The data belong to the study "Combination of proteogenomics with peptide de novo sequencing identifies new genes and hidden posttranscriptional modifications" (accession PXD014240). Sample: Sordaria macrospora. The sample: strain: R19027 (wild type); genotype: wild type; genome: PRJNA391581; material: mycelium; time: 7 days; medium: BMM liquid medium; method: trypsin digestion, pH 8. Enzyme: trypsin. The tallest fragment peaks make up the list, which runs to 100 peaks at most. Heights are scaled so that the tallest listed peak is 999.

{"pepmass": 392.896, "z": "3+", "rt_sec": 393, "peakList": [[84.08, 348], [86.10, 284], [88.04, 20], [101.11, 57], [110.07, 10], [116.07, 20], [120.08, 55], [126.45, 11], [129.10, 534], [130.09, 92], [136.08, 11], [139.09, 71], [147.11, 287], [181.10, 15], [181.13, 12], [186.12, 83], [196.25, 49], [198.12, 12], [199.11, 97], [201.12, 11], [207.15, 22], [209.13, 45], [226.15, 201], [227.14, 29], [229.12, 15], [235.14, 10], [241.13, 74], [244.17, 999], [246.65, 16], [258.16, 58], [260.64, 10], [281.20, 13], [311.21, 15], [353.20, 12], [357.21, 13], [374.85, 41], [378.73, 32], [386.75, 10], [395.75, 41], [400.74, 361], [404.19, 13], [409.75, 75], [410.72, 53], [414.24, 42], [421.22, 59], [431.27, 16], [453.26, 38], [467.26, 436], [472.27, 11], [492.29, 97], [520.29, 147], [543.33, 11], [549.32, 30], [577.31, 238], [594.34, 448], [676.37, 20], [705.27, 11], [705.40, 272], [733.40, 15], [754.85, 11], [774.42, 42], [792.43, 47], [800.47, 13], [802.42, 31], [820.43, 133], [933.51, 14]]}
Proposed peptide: TRYVGKLDPK
ID confidence: confident
Lower-ranked matches: none found
Modifications: none
Explained intensity: 77%
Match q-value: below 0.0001
Taxon: Sordaria macrospora
Observed mass: 1175.666 Da
Explained peaks:
84.08 → Imm-K-NH3
86.10 → Imm-L/I
88.04 → Imm-D
101.11 → Imm-K
129.10 → y_1-H2O
130.09 → y_1-NH3
136.08 → Imm-Y
147.11 → y_1
186.12 → int GK
201.12 → int LD-CO
226.15 → y_2-H2O
227.14 → y_2-NH3
229.12 → int LD
241.13 → b_2-NH3
244.17 → y_2
258.16 → b_2
353.20 → b_6++
357.21 → int KLD
400.74 → b_7-H2O++
404.19 → b_3-NH3
409.75 → b_7++
414.24 → int GKLD
421.22 → b_3
467.26 → b_8++
472.27 → y_4
492.29 → a_4
520.29 → b_4
549.32 → a_5
577.31 → b_5
705.40 → b_6
800.47 → b_7-H2O
933.51 → b_8